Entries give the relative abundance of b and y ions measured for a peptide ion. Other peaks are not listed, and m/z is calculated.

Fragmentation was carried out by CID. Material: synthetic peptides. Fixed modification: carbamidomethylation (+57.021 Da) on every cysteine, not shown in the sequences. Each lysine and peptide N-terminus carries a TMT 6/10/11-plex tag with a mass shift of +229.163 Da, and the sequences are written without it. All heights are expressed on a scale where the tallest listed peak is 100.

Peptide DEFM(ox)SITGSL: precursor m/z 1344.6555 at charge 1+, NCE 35
474.240 9 b2
621.308 13 b3
768.344 13 b4
855.376 14 b5
968.460 48 b6
1000.466 4 y9
1069.507 33 b7
1126.529 17 b8
1213.561 100 b9

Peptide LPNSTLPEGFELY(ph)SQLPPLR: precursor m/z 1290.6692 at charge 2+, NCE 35
385.256 2 y3
482.309 44 y4
554.350 8 b3
595.393 3 y5
641.382 4 b4
648.323 1 y10^2
721.858 1 y11^2
723.451 5 y6
742.430 24 b5
810.483 11 y7
855.514 55 b6
863.416 4 y14^2
919.958 2 y15^2
952.567 2 b7
970.482 2 y16^2
1013.998 4 y17^2
1053.513 17 y8
1071.019 9 y18^2
1081.609 34 b8
1119.546 26 y19^2
1138.631 4 b9
1166.597 24 y9
1295.640 2 y10
1414.742 12 b11
1442.708 9 y11
1499.729 35 y12
1527.826 8 b12
1628.772 12 y13
1725.825 100 y14
1770.855 5 b13
1838.909 9 y15
1939.957 5 y16
1985.946 3 b15

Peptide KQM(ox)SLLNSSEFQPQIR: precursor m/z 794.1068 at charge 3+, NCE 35
475.281 17 b4^2
513.314 67 y4
531.823 17 b5^2
588.365 50 b6^2
641.373 17 y5
645.386 50 b7^2
688.902 50 b8^2
732.418 17 b9^2
870.474 17 b11^2
934.503 100 b12^2
1004.516 33 y8
1091.548 33 y9
1103.601 33 b15^2
1205.591 33 y10
1431.759 33 y12

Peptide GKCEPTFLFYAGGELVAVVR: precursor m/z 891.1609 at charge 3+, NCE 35
274.187 1 y2
328.726 2 y6^2
373.256 1 y3
402.744 1 b3^2
444.293 5 y4
467.265 17 b4^2
485.788 1 y10^2
515.791 2 b5^2
543.361 6 y5
566.315 16 b6^2
567.319 3 y11^2
639.849 57 b7^2
640.854 10 y12^2
644.450 6 b2
656.445 12 y6
696.391 96 b8^2
697.396 18 y13^2
769.926 100 b9^2
770.930 24 y14^2
785.488 5 y7
804.480 7 b3
821.454 7 y15^2
842.509 22 y8
851.457 82 b10^2
869.980 79 y16^2
899.531 37 y9
915.487 16 b12^2
933.523 8 b4
934.501 8 y17^2
943.997 6 b13^2
970.568 43 y10
1008.519 19 b14^2
1014.517 3 y18^2
1030.576 2 b5
1065.061 8 b15^2
1114.595 12 b16^2
1131.623 3 b6
1133.631 35 y11
1150.114 9 b17^2
1193.146 2 y19^2
1199.648 8 b18^2
1249.182 8 b19^2
1278.692 4 b7
1280.700 23 y12
1391.776 3 b8
1393.784 5 y13
1538.844 2 b9
1540.852 3 y14
1738.953 4 y16